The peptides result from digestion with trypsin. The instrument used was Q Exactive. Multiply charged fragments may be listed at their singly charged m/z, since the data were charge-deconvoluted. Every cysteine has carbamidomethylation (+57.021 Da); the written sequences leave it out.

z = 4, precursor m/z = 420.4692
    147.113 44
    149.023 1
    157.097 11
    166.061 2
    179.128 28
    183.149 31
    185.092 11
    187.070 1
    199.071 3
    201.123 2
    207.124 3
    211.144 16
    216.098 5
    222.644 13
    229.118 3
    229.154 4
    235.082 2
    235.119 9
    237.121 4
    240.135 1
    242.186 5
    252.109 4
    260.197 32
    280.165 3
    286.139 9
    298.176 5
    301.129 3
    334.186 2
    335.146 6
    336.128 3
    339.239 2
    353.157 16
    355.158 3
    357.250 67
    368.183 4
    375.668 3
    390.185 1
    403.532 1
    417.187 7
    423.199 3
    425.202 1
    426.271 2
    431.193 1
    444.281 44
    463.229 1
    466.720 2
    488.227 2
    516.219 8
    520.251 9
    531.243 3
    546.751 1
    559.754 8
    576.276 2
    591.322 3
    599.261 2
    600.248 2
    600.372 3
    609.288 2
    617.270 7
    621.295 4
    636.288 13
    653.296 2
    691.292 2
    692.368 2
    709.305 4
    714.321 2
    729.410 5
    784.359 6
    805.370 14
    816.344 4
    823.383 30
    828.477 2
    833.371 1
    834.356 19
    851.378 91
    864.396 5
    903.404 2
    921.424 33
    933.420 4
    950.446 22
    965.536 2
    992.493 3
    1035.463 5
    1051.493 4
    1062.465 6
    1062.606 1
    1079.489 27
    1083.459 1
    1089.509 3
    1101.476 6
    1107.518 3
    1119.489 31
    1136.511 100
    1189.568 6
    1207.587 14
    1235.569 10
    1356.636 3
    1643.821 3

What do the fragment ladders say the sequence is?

The precursor is at m/z 420.4692, its charge is 4+, and its neutral mass is 1677.848 Da.

y fragments, read from the C-terminus, starting with one water and one proton (19.018):
y1 147.113: +128.095 = K
y2 260.197: +113.084 = L/I
y3 357.250: +97.053 = P
y4 444.281: +87.031 = S
y 600.372: +156.091 = a gap, perhaps R, or G + V
y 729.410: +129.038 = E
y 828.477: +99.067 = V
y 965.536: +137.059 = H
The whole peptide (MH+) lies 713.32 above the last y ion, matching an unresolved gap

b fragments, read from the N-terminus, starting with one proton (1.007):
b2 216.098: +215.091 = a gap, perhaps N + T, or Q + S
b3 353.157: +137.059 = H
b4 516.219: +163.062 = Y
b5 617.270: +101.051 = T
b6 714.321: +97.051 = P
b7 851.378: +137.057 = H
b8 950.446: +99.068 = V
b9 1079.489: +129.043 = E
b10 1136.511: +57.022 = G
b11 1235.569: +99.058 = V

The steps fix {215.091}HYTPHVEGVSPLK, where a mass stands for residues that they leave open. Read L as L or I.

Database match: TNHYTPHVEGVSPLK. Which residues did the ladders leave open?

TN accounts for the 215.091 gap (calc. 215.091).
Total: 1677.847 Da calculated, 1677.848 Da from the precursor.

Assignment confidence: 0.99
Matched peaks: y1 = 147.11, int. GV = 157.10, y3²⁺ = 179.13, int. PL-CO = 183.15, int. SP = 185.09, int. EG = 187.07, b2-NH3 = 199.07, int. VE-CO = 201.12, int. PH-CO = 207.12, int. PL = 211.14, b2 = 216.10, y4²⁺ = 222.64, int. VE = 229.12, int. PH = 235.12, y2-H2O = 242.19, int. NH = 252.11, y2 = 260.20, int. SPL-H2O = 280.17, int. VEG = 286.14, int. SPL = 298.18, int. HY = 301.13, int. PHV = 334.19, b3-H2O = 335.15, b3-NH3 = 336.13, y3-H2O = 339.24, b3 = 353.16, y3 = 357.25, b7-H2O²⁺ = 417.19, int. HVEG = 423.20, y4-H2O = 426.27, y4 = 444.28, int. PHVE = 463.23, b8-H2O²⁺ = 466.72, a4 = 488.23, b4 = 516.22, int. PHVEG = 520.25, b9-H2O²⁺ = 531.24, b10-H2O²⁺ = 559.75, b5-H2O = 599.26, y6 = 600.37, b11-H2O²⁺ = 609.29, b5 = 617.27, b12-NH3²⁺ = 653.30, b6 = 714.32, y7 = 729.41, a7 = 823.38, y8 = 828.48, b7-H2O = 833.37, b7-NH3 = 834.36, b7 = 851.38, b8-NH3 = 933.42, b8 = 950.45, y9 = 965.54, a9 = 1051.49, b9-NH3 = 1062.47, b9 = 1079.49, b10-NH3 = 1119.49, b10 = 1136.51, a11 = 1207.59, b11 = 1235.57